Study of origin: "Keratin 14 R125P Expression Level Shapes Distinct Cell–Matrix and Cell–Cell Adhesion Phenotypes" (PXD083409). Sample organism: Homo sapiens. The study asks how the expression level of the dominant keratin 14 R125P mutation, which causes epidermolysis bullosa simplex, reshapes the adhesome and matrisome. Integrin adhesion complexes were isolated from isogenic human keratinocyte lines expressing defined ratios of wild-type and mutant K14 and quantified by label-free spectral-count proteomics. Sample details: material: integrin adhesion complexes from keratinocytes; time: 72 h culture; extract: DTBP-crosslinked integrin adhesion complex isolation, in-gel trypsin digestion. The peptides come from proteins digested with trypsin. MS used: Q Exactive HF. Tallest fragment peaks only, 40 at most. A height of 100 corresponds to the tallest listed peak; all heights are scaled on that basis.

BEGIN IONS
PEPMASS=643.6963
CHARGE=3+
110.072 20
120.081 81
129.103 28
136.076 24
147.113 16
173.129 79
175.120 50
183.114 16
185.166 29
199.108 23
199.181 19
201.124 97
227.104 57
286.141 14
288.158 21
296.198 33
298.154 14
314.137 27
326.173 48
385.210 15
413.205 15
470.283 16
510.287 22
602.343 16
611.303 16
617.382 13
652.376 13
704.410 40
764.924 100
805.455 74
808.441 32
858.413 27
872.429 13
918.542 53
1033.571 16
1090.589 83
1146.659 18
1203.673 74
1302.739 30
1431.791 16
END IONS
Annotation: 175.120 -> y1; 617.382 -> y5; 704.410 -> y6; 805.455 -> y7; 918.542 -> y8; 1090.589 -> y9; 1203.673 -> y10; 602.343 -> y10^2+; 1302.739 -> y11; 1431.791 -> y12; 764.924 -> y13^2+; 808.441 -> y14^2+; 201.124 -> b2; 183.114 -> b2-18; 296.198 -> b3-18; 173.129 -> a2; 199.108 -> internal-PE-28; 227.104 -> internal-PE; 286.141 -> internal-LD[+57.0215]; 288.158 -> internal-SLS; 314.137 -> internal-SPE; 326.173 -> internal-PEV; 385.210 -> internal-VLD[+57.0215]; 413.205 -> internal-SPEV; 611.303 -> internal-PEVLD[+57.0215]
Top candidate: LSLSPEVLD[+57.0215]LTSNSLKR
P(correct): 75%